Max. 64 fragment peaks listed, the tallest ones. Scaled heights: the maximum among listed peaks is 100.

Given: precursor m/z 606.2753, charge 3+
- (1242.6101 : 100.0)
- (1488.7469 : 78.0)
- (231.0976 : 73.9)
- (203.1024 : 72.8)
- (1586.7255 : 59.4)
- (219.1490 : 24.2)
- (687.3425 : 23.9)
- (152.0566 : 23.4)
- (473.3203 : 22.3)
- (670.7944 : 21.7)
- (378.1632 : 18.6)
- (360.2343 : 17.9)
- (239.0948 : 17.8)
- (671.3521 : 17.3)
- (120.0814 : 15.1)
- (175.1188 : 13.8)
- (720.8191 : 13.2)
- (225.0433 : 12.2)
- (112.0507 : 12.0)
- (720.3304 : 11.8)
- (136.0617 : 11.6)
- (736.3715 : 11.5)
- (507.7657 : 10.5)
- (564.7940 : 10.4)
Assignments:
120.08: immonium F
175.12: y1
203.10: a2
231.10: b2
360.23: y3
378.16: b3
473.32: y4
507.77: y9-H3PO4^2
670.79: y11^2
720.33: y12^2
1242.61: y11-H3PO4
1488.75: y13-H3PO4
1586.73: y13
Hits:
1) TEFVNNS(+79.97)DDEILGKR [99%]
PTMs: phosphorylation on S7
Formula: C73H118N21O31P
Error: +0.0 ppm
Share of listed intensity explained: 74%
Bond coverage: 6 of 14
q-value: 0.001
Protein: DH domain-containing protein (A0A913X838)
Protein's organism: Exaiptasia diaphana
Residues whose order the peaks leave open: T1-E2, N5-I11, G13-K14

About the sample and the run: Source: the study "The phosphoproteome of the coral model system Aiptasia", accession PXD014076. organism=Exaiptasia diaphana. Sample conditions: material: whole anemones; extract: TiO2 phosphopeptide enrichment after high pH fractionation. The peptides come from proteins digested with trypsin. The peak lists were processed by MaxQuant, which moves fragments of known charge to their 1+ m/z.